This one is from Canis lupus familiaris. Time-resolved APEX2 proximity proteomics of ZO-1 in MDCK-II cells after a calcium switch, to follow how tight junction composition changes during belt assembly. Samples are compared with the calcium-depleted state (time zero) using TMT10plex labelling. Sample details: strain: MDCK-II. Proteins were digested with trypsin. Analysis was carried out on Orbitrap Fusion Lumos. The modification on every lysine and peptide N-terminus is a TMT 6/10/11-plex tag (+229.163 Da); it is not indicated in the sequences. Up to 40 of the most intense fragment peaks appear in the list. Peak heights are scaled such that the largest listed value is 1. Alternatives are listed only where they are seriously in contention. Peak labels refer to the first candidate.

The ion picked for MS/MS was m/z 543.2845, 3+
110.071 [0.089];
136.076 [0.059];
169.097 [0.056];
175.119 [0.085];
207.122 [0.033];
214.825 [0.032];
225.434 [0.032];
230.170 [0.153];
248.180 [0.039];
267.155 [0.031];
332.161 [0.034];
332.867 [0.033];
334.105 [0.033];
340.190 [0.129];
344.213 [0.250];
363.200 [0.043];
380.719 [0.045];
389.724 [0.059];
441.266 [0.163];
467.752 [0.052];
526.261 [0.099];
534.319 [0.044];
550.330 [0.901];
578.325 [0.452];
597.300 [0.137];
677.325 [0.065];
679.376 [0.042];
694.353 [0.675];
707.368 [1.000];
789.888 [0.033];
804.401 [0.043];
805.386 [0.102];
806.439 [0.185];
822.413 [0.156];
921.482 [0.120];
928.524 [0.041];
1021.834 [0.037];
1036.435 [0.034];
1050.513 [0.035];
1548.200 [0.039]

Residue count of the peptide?
Peptide length = 12 residues.

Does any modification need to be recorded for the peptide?
Modifications to report: none.

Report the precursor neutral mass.
Mass (neutral) 1626.832 Da, computed as (m/z − 1.00728) × 3.

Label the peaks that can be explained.
175.119 -> y1 | 363.200 -> y3 | 526.261 -> y4 | 597.300 -> y5 | 694.353 -> y6 | 822.413 -> y7 | 921.482 -> y8 | 1050.513 -> y9 | 344.213 -> b1 | 441.266 -> b2 | 578.325 -> b3 | 707.368 -> b4 | 806.439 -> b5 | 467.752 -> b6++ | 677.325 -> y6-NH3 | 804.401 -> y7-H2O | 805.386 -> y7-NH3 | 550.330 -> a3 | 679.376 -> a4 | 169.097 -> int PA | 332.161 -> int PAY | 110.071 -> immonium H | 136.076 -> immonium Y | 230.170 -> intact tag

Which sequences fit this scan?
NPHEVQPAYSTR, 99%

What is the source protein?
hypoxia-inducible factor-proline dioxygenase (A0A8C0Q128), residues 392 to 403 (not unique: other genes encoding it, 4).

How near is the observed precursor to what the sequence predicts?
The calculated m/z equals 543.2845; accordingly, the error equals 0.0 ppm.

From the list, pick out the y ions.
y1, y3, y4, y5, y6, y7, y8 and y9.

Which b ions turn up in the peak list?
b1, b2, b3, b4, b5 and b6.